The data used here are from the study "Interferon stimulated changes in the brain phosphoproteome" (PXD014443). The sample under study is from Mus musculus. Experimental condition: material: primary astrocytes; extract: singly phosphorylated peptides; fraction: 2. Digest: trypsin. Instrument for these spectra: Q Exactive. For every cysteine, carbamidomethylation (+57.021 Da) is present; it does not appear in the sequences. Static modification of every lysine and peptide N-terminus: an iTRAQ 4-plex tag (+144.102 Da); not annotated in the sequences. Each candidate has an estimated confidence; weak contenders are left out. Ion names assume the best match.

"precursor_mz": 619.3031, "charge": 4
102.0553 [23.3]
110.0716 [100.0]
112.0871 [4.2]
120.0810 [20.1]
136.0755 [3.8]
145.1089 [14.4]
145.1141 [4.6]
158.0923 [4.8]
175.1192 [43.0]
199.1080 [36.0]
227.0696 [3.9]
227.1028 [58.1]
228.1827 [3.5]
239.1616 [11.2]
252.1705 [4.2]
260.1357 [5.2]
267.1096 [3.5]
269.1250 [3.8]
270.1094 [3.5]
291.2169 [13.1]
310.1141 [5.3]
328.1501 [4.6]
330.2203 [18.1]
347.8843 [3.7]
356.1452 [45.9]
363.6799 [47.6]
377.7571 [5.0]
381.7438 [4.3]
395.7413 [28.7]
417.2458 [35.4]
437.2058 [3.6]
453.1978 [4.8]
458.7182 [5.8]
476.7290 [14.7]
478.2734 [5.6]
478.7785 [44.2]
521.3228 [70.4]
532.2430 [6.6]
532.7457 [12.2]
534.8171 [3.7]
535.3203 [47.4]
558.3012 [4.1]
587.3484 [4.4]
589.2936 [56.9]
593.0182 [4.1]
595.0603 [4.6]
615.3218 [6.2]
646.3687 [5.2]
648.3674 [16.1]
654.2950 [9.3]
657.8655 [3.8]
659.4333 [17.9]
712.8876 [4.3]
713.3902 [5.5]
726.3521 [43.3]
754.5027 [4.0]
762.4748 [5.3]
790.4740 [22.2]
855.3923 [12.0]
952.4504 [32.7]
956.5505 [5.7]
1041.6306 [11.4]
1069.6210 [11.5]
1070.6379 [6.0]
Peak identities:
  175.12 y1 +R
  417.25 y3 +LE
  589.29 y5 +GD
  726.35 y6 +H
  363.68 y6 2+
  855.39 y7 +E
  952.45 y8 +P
  476.73 y8 2+
  654.30 y11 2+ +PEE
  659.43 b3 +LEK
  330.22 b3 2+
  790.47 b4 +M
  395.74 b4 2+
  158.09 y1-NH3
  532.24 y9-H2O 2+
  956.55 b6-H3PO4
  478.78 b6-H3PO4 2+
  535.32 b7-H3PO4 2+
  648.37 b9-H3PO4 2+
  712.89 b10-H3PO4 2+
  762.47 a4
  199.11 PE-CO internal
  227.10 PE internal
  267.11 EH internal
  310.11 HGD internal
  356.15 PEE internal
  453.20 PEEP internal
  102.06 immonium E
  110.07 immonium H
  112.09 immonium R-NH3
  145.11 cleaved tag
  713.39 b10-H3PO4 2+ iso1
Matches: {"LEKMPS[+79.9663]IPEEPEHGDLER": "99%"}
Modified residues: phosphorylation on S6
Monoisotopic mass: 2473.1804 Da
Backbone bonds with an ion: 9 of 17
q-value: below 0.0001